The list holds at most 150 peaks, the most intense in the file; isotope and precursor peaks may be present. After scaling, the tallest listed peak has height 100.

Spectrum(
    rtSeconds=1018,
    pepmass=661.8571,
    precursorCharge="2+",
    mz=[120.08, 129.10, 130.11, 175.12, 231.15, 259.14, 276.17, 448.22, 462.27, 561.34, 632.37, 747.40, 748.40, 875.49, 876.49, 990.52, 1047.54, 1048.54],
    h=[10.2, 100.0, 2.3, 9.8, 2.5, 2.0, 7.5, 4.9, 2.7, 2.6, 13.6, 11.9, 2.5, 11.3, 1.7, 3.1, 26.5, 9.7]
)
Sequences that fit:
  FKGDKDAVSTVR (0.99)
Calculated monoisotopic mass: 1321.6990 Da
Backbone bonds with an ion: 8 of 11
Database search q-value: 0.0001
Observed mass: 1321.700 Da
Order not shown by the fragments: F1-K2, S9-V11
Fragment ions:
175.12 y1
462.27 y4
561.34 y5
632.37 y6
747.40 y7
875.49 y8
990.52 y9
1047.54 y10
276.17 b2
448.22 b4
259.14 b2-NH3
120.08 immonium F
748.40 y7 isotope
876.49 y8 isotope
1048.54 y10 isotope

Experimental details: Digested with trypsin. Source instrument: Q Exactive HF.